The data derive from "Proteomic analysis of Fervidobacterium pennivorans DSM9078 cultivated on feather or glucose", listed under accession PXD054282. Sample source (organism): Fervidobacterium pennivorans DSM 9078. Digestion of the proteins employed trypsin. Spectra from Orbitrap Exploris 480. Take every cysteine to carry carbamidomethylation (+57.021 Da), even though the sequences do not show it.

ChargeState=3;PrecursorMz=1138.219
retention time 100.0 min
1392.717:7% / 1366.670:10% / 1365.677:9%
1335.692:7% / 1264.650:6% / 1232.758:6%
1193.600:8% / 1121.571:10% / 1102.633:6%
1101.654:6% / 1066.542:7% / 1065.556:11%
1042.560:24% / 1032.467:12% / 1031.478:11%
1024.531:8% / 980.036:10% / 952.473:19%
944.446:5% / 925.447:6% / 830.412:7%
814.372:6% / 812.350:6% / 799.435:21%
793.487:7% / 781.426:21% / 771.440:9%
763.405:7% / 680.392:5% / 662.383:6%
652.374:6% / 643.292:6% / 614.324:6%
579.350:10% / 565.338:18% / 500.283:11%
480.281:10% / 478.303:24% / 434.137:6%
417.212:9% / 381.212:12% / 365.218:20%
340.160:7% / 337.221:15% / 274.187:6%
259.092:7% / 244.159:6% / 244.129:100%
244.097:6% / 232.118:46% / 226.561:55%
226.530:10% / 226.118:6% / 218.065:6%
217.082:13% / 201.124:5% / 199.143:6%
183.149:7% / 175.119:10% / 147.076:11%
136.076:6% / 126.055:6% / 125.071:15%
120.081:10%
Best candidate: NGDTLSVLQYIYSNLSELEELSNSENPEVR
Est. probability: 0.60
Runners-up: something unlisted [0.40]
Observed mass: 3411.635 Da
Peak labels:
136.076  imm(Y)
175.119  y1
274.187  y2
500.283  y4
614.324  y5
814.372  y14-NH3²⁺
830.412  y7
944.446  y8
1031.478  y9